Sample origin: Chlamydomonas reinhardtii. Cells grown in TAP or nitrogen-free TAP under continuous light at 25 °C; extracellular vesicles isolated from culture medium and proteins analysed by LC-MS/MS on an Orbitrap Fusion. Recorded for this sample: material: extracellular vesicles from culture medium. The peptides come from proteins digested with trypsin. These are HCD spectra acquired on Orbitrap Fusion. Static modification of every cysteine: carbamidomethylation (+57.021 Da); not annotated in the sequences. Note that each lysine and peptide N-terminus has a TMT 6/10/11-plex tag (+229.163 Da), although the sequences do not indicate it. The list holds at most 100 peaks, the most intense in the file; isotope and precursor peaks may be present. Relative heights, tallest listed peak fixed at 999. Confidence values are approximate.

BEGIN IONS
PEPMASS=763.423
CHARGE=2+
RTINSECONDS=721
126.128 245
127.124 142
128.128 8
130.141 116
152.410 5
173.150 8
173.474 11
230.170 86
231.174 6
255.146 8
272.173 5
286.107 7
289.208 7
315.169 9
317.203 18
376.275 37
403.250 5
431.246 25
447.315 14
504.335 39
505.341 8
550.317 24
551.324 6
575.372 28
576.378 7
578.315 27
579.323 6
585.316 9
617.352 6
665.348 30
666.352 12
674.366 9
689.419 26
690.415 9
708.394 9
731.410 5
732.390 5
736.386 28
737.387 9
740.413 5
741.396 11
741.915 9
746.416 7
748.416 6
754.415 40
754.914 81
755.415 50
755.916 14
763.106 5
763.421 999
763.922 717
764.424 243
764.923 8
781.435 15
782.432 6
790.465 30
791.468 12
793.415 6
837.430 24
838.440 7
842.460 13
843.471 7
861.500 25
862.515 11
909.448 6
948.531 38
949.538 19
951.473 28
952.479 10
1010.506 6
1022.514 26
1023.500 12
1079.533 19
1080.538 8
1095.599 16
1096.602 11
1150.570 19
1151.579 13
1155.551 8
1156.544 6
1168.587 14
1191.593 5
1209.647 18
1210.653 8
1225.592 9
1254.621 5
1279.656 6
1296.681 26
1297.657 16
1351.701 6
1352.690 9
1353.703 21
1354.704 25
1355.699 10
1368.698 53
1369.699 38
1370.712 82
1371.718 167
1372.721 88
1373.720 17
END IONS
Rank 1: SNFSATNAGAK (secure)
PTMs: only the fixed ones
Chemical formula: C60[13C]8H110N16[15N]2O21
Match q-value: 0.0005
Protein: Flagellar associated protein (CHLRE_14g614850v5, A0A2K3CXH6)
Position in protein: 1652-1662
Species: Chlamydomonas reinhardtii
Observed mass: 1524.831 Da
Assignments:
* 126.128 = reporter
* 127.124 = reporter
* 128.128 = reporter
* 130.141 = reporter
* 230.170 = cleaved tag
* 231.174 = cleaved tag iso1
* 289.208 = a1
* 317.203 = b1
* 376.275 = y1
* 403.250 = a2
* 431.246 = b2
* 447.315 = y2
* 504.335 = y3
* 505.341 = y3 iso1
* 550.317 = a3
* 551.324 = a3 iso1
* 575.372 = y4
* 576.378 = y4 iso1
* 578.315 = b3
* 579.323 = b3 iso1
* 665.348 = b4
* 666.352 = b4 iso1
* 689.419 = y5
* 708.394 = a5
* 736.386 = b5
* 737.387 = b5 iso1
* 754.415 = p-H2O 2+
* 754.914 = p-NH3 2+
* 755.415 = p-NH3 2+ iso1
* 755.916 = p-NH3 2+ iso2
* 763.421 = p 2+
* 763.922 = p 2+ iso1
* 764.424 = p 2+ iso2
* 764.923 = p 2+ iso3
* 790.465 = y6
* 791.468 = y6 iso1
* 837.430 = b6
* 838.440 = b6 iso1
* 861.500 = y7
* 948.531 = y8
* 949.538 = y8 iso1
* 951.473 = b7
* 952.479 = b7 iso1
* 1022.514 = b8
* 1079.533 = b9
* 1080.538 = b9 iso1
* 1095.599 = y9
* 1096.602 = y9 iso1
* 1150.570 = b10
* 1151.579 = b10 iso1
* 1209.647 = y10
* 1210.653 = y10 iso1